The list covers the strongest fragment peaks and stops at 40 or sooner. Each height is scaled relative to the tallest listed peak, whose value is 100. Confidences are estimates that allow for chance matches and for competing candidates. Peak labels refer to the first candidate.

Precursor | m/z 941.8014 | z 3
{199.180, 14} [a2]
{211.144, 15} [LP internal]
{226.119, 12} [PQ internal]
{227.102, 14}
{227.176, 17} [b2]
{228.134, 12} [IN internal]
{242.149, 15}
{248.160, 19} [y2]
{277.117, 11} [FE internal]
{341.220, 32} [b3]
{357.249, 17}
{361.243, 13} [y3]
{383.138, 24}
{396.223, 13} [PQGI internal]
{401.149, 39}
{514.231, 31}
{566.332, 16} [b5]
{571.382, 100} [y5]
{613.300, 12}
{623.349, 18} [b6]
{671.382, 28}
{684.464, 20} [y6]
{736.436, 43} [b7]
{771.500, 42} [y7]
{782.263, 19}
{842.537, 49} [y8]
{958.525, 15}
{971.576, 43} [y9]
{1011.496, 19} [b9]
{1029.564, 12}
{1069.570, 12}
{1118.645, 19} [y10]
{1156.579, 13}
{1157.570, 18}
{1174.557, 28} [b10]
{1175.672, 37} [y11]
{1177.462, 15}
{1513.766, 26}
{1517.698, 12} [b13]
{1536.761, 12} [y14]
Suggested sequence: IINPQGIC(+57.02)DYIDDMGFEASLPLLTK
Assignment confidence: 99%
Modified residues: carbamidomethylation on C8
Formula: C126H199N29O40S2
Mass error: -1.7 ppm
Matched intensity: 67%
Cleavages seen: 18 of 24

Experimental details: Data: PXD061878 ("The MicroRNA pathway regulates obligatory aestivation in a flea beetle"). Taxonomy: Psylliodes chrysocephalus. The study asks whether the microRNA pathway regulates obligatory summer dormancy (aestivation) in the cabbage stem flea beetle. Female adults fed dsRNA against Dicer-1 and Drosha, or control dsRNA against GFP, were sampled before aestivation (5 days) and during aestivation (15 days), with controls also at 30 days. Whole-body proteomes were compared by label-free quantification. The sample was digested using trypsin. The spectra come from Q Exactive, and fragmentation was by HCD.